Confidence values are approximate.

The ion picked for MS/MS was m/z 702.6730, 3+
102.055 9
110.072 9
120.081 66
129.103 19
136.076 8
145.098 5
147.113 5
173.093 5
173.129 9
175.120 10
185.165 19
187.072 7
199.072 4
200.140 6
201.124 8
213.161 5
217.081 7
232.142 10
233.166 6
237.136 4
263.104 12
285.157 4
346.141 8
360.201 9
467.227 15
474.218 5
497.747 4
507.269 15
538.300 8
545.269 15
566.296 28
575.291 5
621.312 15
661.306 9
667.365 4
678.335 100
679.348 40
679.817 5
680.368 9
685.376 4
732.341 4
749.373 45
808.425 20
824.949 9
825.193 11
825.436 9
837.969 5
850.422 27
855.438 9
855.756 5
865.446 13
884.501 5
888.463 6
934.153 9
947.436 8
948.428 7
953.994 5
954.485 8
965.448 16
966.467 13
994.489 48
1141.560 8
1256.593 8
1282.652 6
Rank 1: SLEHVIEGEFDTAGNFQGR
Probability: 0.99
Modified residues: none | Calculated monoisotopic mass: 2104.9814 Da | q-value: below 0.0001 | Protein: ATPase, histidine kinase-, DNA gyrase B-, and HSP90-like domain protein (DVU_1747, Q72B89) | Observed mass: 2104.997 Da
Annotated peaks: 102.055 = Imm-E | 110.072 = Imm-H | 120.081 = Imm-F | 145.098 = int TA-28 | 173.093 = int TA | 173.129 = a2 | 175.120 = y1 | 185.165 = int VI-28 | 187.072 = int EG | 199.072 = int DT-18 | 201.124 = b2 | 213.161 = int VI | 217.081 = int DT | 232.142 = y2 | 237.136 = int HV | 263.104 = int FD | 360.201 = y3 | 467.227 = b4 | 474.218 = y9-18^2 | 497.747 = b9^2 | 507.269 = y4 | 538.300 = a5 | 566.296 = b5 | 621.312 = y5 | 661.306 = y6-17 | 678.335 = y6 | 732.341 = y7-17 | 749.373 = y7 | 808.425 = b7 | 850.422 = y8 | 865.446 = b8 | 947.436 = y9-18 | 948.428 = y9-17 | 965.448 = y9 | 994.489 = b9 | 1141.560 = b10 | 1256.593 = b11

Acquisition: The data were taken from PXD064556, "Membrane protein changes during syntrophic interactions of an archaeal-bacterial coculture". The study covers Nitratidesulfovibrio vulgaris str. Hildenborough and Methanococcus maripaludis S2. Sample conditions: material: whole cells; medium: CCMA medium, anaerobic, 37 °C; time: stationary phase. Protease for the digest: trypsin. Run on Orbitrap Exploris 480, fragmented with HCD.